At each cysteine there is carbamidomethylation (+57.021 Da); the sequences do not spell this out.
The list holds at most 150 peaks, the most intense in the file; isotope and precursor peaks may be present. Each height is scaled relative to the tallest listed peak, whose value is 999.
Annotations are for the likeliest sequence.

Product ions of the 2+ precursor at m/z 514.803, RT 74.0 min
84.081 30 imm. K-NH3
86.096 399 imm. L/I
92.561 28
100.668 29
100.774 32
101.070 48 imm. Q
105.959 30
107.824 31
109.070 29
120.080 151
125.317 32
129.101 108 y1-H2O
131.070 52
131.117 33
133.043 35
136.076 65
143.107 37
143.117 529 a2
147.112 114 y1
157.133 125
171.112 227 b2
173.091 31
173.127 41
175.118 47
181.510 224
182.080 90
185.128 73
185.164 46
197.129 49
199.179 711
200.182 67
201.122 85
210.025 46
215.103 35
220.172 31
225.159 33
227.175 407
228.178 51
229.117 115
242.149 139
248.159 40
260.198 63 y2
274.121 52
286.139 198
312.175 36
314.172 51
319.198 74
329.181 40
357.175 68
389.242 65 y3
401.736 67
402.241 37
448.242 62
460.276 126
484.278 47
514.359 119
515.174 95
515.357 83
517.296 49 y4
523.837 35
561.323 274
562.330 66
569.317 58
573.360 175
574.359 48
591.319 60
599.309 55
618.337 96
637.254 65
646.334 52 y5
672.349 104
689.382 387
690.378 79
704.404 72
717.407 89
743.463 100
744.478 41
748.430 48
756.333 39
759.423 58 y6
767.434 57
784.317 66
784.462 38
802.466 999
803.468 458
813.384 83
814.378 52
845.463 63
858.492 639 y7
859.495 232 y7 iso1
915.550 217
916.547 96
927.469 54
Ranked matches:
  VAVLEQEIK - 0.99
Modifications: none; Chemical formula: C46H81N11O15; Theoretical neutral mass: 1027.5914 Da; Matched intensity: 24%; Cleavages seen: 7 of 8; Organism: Homo sapiens; Neutral mass: 1027.591 Da; Order not fixed by the main ion series: V1-A2
Likely interfering peptide: LLLQLEATK, charge 2, m/z 514.82; its peaks: b2 227.175 | y2 248.159 | y3 319.198 | y4 448.242 | y5 561.323 | y6 689.382 | y7 802.466 | y8 915.550

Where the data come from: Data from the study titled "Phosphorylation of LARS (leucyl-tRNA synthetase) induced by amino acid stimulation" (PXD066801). Sample organism: Homo sapiens. The study asks which post-translational modifications leucyl-tRNA synthetase (LARS) acquires when cells are stimulated with amino acids, linked to its lysosomal, mTORC1-activating role. FLAG-tagged LARS expressed in HEK293T cells was affinity-purified after 24 h amino acid starvation or after 1 h amino acid restimulation, and the LARS gel band was analysed for phosphorylation. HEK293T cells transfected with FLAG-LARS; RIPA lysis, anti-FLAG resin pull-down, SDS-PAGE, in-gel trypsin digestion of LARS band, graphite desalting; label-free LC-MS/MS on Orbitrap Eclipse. Sample conditions: strain: HEK293T; material: cells; genotype: overexpression of FLAG-tagged LARS; extract: anti-FLAG affinity purification, in-gel digest of LARS band. Cleavage enzyme: trypsin. Spectra were acquired on Orbitrap Eclipse.